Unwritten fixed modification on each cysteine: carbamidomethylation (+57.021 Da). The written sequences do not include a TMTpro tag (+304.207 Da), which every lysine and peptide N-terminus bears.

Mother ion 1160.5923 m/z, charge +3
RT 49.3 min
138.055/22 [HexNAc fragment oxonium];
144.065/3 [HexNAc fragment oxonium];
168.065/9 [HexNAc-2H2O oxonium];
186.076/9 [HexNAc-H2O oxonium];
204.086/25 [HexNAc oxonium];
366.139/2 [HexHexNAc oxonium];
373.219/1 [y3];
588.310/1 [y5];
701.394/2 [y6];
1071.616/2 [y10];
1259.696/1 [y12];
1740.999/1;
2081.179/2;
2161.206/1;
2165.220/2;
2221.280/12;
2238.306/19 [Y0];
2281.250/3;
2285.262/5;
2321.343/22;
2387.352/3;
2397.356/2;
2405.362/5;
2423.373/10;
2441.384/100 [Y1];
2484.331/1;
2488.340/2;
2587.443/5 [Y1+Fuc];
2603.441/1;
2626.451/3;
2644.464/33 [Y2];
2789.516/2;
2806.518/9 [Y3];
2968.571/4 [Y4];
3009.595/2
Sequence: GKAN[+1241.4545]STGTLVITNPTR (highly likely)
Molecular formula: C132[13C]14H249N27[15N]4O64
Monoisotopic mass: 3478.7534 Da
Share of listed intensity explained: 76%
Backbone bonds with an ion: 5 of 15
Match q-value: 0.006
Source protein: Contactin-1 (Cntn1, Q63198)
Species: Rattus norvegicus
Order taken from the database: G1-N4, S5-T6, G7-V10, T12-N13, P14-R16

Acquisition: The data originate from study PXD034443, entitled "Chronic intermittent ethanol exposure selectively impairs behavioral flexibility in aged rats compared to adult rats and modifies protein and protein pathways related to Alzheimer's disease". The material is from Rattus norvegicus. Recorded for this sample: material: hippocampus; time: young adult (8 weeks old at start); tmt mix: ethanol gavage and water gavage rats; fraction: 9. Proteins were subjected to digestion with trypsin. The spectra were recorded on Q Exactive HF.